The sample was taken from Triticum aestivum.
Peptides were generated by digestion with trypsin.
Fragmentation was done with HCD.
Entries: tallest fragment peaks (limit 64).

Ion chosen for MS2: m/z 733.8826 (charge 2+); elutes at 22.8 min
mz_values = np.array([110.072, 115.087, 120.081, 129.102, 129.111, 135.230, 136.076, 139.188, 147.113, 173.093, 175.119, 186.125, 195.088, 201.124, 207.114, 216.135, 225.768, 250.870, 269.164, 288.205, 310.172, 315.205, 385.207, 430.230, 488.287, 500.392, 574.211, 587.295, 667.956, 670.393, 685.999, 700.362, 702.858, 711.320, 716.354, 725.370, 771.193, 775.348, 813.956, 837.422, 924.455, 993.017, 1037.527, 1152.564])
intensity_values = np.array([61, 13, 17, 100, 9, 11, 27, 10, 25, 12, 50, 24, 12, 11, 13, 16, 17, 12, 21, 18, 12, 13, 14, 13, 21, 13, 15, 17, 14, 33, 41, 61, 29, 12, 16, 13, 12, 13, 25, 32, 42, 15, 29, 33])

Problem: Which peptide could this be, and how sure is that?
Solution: SKVDLSHPDAELR (98%)

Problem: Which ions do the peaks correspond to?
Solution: imm H = 110.07 | y1 = 175.12 | b2 = 216.14 | y2 = 288.21 | b3 = 315.21 | b4 = 430.23 | y4 = 488.29 | y6 = 700.36 | precursor-NH3 2+ = 725.37 | y7 = 837.42 | y8 = 924.46 | y9 = 1037.53 | y10 = 1152.56

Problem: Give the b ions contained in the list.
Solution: b2, b3 and b4.